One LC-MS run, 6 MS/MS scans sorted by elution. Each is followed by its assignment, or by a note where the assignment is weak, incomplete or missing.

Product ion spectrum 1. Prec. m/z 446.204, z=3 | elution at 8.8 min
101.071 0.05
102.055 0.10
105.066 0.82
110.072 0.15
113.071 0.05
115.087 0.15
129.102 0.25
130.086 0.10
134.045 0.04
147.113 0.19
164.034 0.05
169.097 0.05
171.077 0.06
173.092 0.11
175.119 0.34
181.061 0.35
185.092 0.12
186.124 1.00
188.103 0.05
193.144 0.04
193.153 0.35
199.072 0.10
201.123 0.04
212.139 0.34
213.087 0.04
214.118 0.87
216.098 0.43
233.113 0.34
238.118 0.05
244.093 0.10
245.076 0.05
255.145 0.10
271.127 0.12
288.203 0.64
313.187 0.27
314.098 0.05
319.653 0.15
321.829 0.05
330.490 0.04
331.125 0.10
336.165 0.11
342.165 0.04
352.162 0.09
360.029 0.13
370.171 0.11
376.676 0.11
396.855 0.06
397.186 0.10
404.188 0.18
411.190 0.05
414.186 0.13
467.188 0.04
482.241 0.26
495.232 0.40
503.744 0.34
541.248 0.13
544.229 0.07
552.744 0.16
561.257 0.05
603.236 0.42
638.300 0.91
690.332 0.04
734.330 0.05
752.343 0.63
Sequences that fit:
* SQDPRN[+0.9840]PHNDR (0.60)
* SQDPR[+0.9840]NPHNDR (0.40)
Localization is not certain.
Species: Homo sapiens
Fragment ions (top candidate): 638.300 y5; 216.098 b2; 495.232 y8-NH3++; 175.119 y1; 503.744 y8++; 404.188 y3; 552.744 y9-NH3++; 110.072 immonium H; 319.653 y5++; 541.248 y4; 271.127 y4++; 336.165 y8+++; 199.072 b2-NH3; 331.125 b3; 101.071 immonium Q; 561.257 y9++; 188.103 a2; 314.098 b3-NH3

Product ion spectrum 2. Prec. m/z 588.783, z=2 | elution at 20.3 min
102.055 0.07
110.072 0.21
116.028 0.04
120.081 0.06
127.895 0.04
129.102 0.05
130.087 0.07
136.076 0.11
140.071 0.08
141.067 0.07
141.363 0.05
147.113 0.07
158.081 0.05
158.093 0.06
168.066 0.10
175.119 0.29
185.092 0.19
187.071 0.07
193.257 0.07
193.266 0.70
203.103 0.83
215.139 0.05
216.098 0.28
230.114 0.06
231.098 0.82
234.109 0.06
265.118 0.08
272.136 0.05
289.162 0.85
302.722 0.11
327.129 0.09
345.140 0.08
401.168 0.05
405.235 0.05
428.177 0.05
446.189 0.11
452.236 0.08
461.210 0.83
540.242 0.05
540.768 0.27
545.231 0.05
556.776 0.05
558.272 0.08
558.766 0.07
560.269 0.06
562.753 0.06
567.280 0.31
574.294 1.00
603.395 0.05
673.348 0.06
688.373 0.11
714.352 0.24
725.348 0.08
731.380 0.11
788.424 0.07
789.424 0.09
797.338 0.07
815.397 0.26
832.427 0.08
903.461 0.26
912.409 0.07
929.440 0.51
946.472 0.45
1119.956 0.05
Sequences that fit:
* TENTR[+0.9840]LGDNR (0.99)
Species: Homo sapiens
Fragment ions: 574.294 y5; 289.162 y2; 203.103 a2; 461.210 y4; 231.098 b2; 929.440 y8-NH3; 946.472 y8; 175.119 y1; 216.098 internal NT; 815.397 y7-NH3; 714.352 y6-NH3; 731.380 y6; 446.189 b4; 327.129 b3-H2O; 345.140 b3; 832.427 y7; 102.055 immonium E; 158.093 y1-NH3; 272.136 y2-NH3; 428.177 b4-H2O

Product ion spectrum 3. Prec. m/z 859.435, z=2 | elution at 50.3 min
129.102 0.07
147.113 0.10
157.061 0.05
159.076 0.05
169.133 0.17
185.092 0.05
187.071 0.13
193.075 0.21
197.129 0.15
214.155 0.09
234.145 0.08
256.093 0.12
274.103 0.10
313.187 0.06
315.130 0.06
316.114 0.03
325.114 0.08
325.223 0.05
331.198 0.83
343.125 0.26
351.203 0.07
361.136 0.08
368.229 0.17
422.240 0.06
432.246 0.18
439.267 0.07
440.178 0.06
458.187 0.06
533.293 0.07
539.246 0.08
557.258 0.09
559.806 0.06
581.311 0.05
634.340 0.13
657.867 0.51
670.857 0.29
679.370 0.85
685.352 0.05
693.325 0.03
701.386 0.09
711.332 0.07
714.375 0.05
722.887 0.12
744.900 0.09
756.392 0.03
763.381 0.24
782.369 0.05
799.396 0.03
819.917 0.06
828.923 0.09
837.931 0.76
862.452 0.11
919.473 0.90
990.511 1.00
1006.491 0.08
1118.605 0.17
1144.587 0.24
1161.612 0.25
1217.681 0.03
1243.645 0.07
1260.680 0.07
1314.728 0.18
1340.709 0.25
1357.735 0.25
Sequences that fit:
* ADSSPVK[+43.0058]AGVETTTPSK (0.99)
Fragment ions: 990.511 y10; 919.473 y9; 679.370 y13++; 331.198 y3; 670.857 y13-NH3++; 343.125 b4-H2O; 1161.612 y11; 1357.735 y13; 1340.709 y13-NH3; 763.381 y7; 1144.587 y11-NH3; 432.246 y4; 169.133 internal PV-CO; 368.229 internal PVK[+43.0058]; 197.129 internal PV; 187.071 b2; 634.340 y6; 256.093 b3-H2O; 722.887 y14++; 862.452 y8; 274.103 b3; 147.113 y1; 557.258 b6; 539.246 b6-H2O; 234.145 y2; 361.136 b4; 129.102 y1-H2O; 533.293 y5; 439.267 internal PVK[+43.0058]A; 1260.680 y12; 1243.645 y12-NH3; 711.332 b7-NH3; 458.187 b5; 313.187 y3-H2O; 440.178 b5-H2O; 714.375 y14-NH3++; 159.076 a2; 185.092 internal SP; 782.369 b8-NH3; 581.311 y11++; 799.396 b8

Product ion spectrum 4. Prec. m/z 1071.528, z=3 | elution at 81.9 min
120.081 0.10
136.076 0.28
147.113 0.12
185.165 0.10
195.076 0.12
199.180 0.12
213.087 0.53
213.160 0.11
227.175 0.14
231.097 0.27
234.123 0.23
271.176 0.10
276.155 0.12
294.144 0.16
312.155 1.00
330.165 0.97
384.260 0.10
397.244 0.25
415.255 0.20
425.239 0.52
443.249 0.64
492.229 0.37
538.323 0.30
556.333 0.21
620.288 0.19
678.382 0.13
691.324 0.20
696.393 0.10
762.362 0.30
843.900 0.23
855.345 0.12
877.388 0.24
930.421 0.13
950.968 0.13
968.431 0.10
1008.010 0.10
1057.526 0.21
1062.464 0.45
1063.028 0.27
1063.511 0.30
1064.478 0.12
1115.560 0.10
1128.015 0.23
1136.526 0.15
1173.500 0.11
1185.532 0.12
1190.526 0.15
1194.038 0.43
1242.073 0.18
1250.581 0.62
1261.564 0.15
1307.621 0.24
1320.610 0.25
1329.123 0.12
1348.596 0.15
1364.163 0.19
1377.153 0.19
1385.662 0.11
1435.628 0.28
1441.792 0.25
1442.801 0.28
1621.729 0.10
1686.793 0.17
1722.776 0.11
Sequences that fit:
* ETVILR[+0.9840]LDQGNLHTSVSSAQGQDAAQSEEK (0.99)
Species: Homo sapiens
Fragment ions: 312.155 b3-H2O; 330.165 b3; 443.249 b4; 1250.581 y24++; 213.087 b2-H2O; 425.239 b4-H2O; 1062.464 y10; 1194.038 y23++; 492.229 y4; 762.362 y7; 538.323 b5-H2O; 1435.628 y14; 231.097 b2; 1320.610 y25-NH3++; 877.388 y8; 1128.015 y22-NH3++; 556.333 b5; 691.324 y6; 415.255 a4; 620.288 y5; 1377.153 y26-NH3++; 1242.073 y24-NH3++; 1261.564 y12; 1190.526 y11; 1348.596 y13; 1136.526 y22++; 227.175 internal IL; 930.421 y18++; 199.180 internal IL-CO; 276.155 y2; 147.113 y1; 1185.532 y23-NH3++; 1329.123 y25++; 1385.662 y26++; 1722.776 y17; 213.160 internal VI; 1173.500 y11-NH3; 696.393 b6-NH3; 185.165 internal VI-CO; 1621.729 y16; 271.176 internal LR[+0.9840]; 384.260 internal ILR[+0.9840]

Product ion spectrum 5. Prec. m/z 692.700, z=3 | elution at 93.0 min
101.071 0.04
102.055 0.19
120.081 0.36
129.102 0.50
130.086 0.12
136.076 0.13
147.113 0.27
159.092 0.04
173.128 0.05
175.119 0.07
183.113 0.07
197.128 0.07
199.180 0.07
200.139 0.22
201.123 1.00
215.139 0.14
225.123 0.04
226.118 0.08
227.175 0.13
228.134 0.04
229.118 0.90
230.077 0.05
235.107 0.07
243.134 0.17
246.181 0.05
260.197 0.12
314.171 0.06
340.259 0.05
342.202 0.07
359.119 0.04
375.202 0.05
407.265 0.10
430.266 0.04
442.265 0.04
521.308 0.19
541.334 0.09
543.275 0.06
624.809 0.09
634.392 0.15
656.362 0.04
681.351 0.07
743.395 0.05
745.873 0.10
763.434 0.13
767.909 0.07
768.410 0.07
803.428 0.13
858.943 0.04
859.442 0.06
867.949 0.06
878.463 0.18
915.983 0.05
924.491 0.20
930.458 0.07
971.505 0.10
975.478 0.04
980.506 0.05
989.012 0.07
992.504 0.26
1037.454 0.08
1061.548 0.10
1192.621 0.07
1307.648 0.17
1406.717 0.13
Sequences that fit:
* VELEAKVDSLNDEINFLK (0.99)
Species: Homo sapiens
Fragment ions: 201.123 a2; 229.118 b2; 129.102 y1-H2O; 120.081 immonium F; 147.113 y1; 992.504 y8; 200.139 internal AK; 924.491 y16++; 102.055 immonium E; 521.308 y4; 878.463 y7; 1307.648 y11; 243.134 internal EL; 634.392 y5; 215.139 internal EL-CO; 763.434 y6; 803.428 y14++; 1406.717 y12; 130.086 y1-NH3; 260.197 y2; 971.505 b9; 407.265 y3; 1192.621 y10; 989.012 y17++; 768.410 y13++ iso1; 342.202 b3; 767.909 y13++; 867.949 y15++; 314.171 internal LEA; 859.442 y15-NH3++; 375.202 internal INF; 230.077 internal ND; 915.983 y16-NH3++; 980.506 y17-NH3++; 359.119 internal NDE; 858.943 y15-H2O++; 228.134 internal LN; 442.265 internal LEAK; 975.478 y8-NH3; 225.123 internal EL-H2O

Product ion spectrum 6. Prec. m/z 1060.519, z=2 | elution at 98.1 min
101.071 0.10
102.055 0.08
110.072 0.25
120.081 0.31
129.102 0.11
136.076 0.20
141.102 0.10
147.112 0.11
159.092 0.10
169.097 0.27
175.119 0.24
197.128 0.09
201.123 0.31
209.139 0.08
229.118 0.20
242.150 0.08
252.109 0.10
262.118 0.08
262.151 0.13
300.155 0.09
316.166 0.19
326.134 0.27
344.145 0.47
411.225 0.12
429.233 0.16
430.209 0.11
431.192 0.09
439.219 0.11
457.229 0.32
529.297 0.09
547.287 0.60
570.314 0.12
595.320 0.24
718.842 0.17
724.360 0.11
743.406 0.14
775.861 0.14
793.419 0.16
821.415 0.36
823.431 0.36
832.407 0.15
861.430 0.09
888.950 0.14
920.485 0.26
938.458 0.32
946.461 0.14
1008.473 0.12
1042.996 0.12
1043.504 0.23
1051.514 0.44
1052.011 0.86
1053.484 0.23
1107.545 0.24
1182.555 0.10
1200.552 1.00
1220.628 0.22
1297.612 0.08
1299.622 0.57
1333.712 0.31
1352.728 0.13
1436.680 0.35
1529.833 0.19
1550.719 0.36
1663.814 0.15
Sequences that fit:
* EVDILNHVFDDVESFVSR (0.99)
Species: Homo sapiens
Fragment ions: 1200.552 y10; 1052.011 precursor-NH3++; 1299.622 y11; 344.145 b3; 1051.514 precursor-H2O++; 821.415 b7; 1550.719 y13; 823.431 y7; 1436.680 y12; 938.458 y8; 457.229 b4; 201.123 a2; 120.081 immonium F; 326.134 b3-H2O; 920.485 b8; 110.072 immonium H; 595.320 y5; 175.119 y1; 1053.484 y9; 229.118 b2; 718.842 y12++; 793.419 a7; 429.233 a4; 832.407 y14++; 1663.814 y14; 775.861 y13++; 888.950 y15++; 946.461 y16++; 262.151 y2; 570.314 b5; 724.360 y6; 439.219 b4-H2O; 252.109 internal NH; 102.055 a1; 1297.612 b11

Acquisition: The sample derives from Homo sapiens. Sample details: material: saliva; clinical group: healthy; fraction: 8. The digest was prepared with trypsin. Precursors were fragmented using HCD.